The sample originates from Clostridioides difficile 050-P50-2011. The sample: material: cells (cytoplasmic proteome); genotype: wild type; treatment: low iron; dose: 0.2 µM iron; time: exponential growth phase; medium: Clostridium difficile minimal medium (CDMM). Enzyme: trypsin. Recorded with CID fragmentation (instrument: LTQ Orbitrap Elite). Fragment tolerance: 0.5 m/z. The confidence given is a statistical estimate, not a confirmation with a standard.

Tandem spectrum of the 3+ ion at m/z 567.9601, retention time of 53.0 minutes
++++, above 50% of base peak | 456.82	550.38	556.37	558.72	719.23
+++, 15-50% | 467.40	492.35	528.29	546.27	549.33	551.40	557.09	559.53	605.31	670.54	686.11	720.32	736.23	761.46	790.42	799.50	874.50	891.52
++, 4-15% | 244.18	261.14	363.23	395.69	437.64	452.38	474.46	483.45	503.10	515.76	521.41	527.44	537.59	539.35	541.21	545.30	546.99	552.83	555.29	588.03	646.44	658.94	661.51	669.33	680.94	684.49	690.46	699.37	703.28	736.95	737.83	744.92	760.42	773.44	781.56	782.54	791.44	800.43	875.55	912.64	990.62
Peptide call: VNTNVSALIANNQMGR
Estimated probability: 0.99
Other possibilities: n/a
Elemental formula: C69H120N24O24S | Monoisotopic mass: 1700.8628 Da | Bond coverage: 8 of 15 | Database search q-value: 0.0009 | Observed mass: 1700.858 Da
Peak labels:
- b9(2+), 456.82
- y6, 719.23
- y7, 790.42
- b11(2+), 549.33
- b8, 799.50
- b14(2+), 736.23
- y6 iso1, 720.32
- b13(2+), 670.54
- b10(2+), 492.35
- y5, 605.31
- b5, 528.29
- y8(2+), 452.38
- y7 iso1, 791.44
- y3, 363.23
- y14(2+), 744.92
- y7(2+), 395.69
- b13-18(2+), 661.51
- b10-18(2+), 483.45
- y11(2+), 588.03
- b8 iso1, 800.43
- b7-17, 669.33